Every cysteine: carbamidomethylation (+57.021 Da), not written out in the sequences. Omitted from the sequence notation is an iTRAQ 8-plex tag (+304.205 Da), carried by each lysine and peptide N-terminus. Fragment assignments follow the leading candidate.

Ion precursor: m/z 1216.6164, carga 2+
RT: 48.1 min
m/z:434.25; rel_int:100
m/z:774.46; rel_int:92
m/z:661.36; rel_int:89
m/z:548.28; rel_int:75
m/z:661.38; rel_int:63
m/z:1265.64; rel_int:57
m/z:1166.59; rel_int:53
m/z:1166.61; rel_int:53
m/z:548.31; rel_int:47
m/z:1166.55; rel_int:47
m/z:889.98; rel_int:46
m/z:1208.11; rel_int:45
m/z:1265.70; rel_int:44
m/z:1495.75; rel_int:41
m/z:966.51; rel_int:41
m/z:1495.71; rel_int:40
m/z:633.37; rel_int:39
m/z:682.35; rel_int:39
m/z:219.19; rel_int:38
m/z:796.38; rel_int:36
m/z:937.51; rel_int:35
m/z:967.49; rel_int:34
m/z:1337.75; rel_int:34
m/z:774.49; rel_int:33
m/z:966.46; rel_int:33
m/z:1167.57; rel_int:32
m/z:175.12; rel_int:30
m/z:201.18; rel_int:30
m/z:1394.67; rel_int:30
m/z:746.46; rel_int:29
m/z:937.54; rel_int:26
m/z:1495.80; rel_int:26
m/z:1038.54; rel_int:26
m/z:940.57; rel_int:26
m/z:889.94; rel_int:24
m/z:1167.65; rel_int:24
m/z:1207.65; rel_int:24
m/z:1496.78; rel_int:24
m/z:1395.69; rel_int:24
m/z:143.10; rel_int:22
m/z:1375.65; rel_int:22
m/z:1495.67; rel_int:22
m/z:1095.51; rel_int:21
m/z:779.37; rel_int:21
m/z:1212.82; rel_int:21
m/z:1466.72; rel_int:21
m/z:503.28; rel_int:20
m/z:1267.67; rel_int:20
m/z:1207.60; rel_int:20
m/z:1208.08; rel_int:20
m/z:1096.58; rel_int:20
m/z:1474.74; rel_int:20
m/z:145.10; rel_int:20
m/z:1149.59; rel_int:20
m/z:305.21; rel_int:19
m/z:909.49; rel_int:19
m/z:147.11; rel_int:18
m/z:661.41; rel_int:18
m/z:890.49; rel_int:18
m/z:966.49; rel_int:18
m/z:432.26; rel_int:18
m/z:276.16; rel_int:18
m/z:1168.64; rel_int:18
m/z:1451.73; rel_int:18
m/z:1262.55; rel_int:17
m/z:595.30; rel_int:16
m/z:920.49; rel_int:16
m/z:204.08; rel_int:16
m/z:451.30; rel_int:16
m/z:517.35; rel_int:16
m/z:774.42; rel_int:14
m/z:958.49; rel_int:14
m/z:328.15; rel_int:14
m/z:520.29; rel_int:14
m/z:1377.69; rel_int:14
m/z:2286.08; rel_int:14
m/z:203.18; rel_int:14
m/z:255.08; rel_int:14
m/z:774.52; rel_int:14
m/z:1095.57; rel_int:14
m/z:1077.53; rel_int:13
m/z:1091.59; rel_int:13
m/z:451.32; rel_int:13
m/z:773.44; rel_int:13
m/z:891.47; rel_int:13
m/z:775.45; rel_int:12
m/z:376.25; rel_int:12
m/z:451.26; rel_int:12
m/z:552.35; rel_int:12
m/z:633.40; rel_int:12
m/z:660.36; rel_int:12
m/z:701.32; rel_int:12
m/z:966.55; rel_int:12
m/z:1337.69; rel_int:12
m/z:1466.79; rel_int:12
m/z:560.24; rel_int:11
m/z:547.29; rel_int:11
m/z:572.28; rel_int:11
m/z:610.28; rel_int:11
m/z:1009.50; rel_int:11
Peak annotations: y1 = 175.12, y2 = 276.16, y4 = 432.26, b1 = 434.25, a2 = 520.29, y10(2+) = 548.28, b2 = 548.31, a3 = 633.40, b3 = 661.38, y6 = 682.35, b4 = 774.46, y7-NH3 = 779.37, y7 = 796.38, y8-H2O = 891.47, y8 = 909.49, b5-NH3 = 920.49, b5 = 937.54, y9 = 966.51, y10-H2O = 1077.53, b7-H2O = 1149.59, y11 = 1166.59, p-H2O(2+) = 1207.65, p-NH3(2+) = 1208.11, y12 = 1265.64, y13-NH3 = 1377.69, y13 = 1394.67, b10 = 1466.79, y14 = 1495.75
Top hit: ENLLYTEVAEGINSYGVTR
Assignment confidence: 99%
Molecular formula: C100[13C]7H170N27[15N]O36 | Theoretical neutral mass: 2431.2538 Da | Bonds covered: 16 of 18 | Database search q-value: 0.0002 | Order not shown by the fragments: S14-Y15, G16-V17

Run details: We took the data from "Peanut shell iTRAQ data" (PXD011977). Derived from Arachis hypogaea. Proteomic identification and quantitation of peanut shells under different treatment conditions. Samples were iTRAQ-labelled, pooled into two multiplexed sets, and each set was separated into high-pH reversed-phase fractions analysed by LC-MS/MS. Conditions of this sample: run type: fraction series; material: shell; extract: high-pH reversed-phase peptide fraction; itraq channels: mixed treatment conditions. enzyme=trypsin. Recorded on TripleTOF 5600.